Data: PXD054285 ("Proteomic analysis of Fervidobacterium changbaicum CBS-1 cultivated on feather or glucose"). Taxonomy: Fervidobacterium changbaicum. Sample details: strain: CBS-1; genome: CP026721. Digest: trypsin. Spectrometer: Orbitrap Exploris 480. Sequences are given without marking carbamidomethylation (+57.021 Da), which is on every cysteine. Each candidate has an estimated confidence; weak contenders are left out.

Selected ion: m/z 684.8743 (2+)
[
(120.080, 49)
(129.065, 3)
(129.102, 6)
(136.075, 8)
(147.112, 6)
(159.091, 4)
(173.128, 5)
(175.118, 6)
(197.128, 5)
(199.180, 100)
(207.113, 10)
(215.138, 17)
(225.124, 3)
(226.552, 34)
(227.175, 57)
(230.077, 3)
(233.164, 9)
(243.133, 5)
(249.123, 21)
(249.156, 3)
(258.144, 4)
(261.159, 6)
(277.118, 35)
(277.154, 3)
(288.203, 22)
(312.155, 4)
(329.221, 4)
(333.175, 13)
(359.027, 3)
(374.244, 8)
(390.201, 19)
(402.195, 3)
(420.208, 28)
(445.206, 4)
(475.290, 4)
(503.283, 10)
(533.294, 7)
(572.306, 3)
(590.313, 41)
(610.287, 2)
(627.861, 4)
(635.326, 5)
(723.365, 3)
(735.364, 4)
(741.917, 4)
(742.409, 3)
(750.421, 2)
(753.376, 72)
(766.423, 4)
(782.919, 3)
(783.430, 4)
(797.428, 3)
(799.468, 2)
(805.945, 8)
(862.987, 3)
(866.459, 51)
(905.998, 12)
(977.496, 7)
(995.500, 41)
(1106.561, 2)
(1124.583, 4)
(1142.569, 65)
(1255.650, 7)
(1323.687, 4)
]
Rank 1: LLFEIYGLSGEK
ID confidence: confident, 99%
Other candidates: nothing close
Molecular formula: C65H101N13O19; Calculated monoisotopic mass: 1367.7337 Da; Cleavages seen: 10 of 11; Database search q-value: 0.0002; Protein: Transketolase (CBS1_07350, A0AAE5XBJ7); Organism: Fervidobacterium changbaicum; Precursor neutral mass: 1367.734 Da
Interpreted peaks: 120.08 Imm-F | 129.10 y1-H2O | 136.08 Imm-Y | 147.11 y1 | 199.18 a2 | 215.14 internal EI-CO | 225.12 internal EI-H2O | 227.18 b2 | 233.16 internal LF-CO | 243.13 internal EI | 249.12 internal FE-CO | 258.14 y2-H2O | 261.16 internal LF | 277.12 internal FE | 277.15 internal IY | 333.18 y3 | 374.24 b3 | 390.20 internal LFE | 402.20 y4-H2O | 420.21 y4 | 475.29 a4 | 503.28 b4 | 533.29 y5 | 572.31 y6-H2O | 590.31 y6 | 735.36 y7-H2O | 753.38 y7 | 866.46 y8 | 977.50 y9-H2O | 995.50 y9 | 1142.57 y10 | 1255.65 y11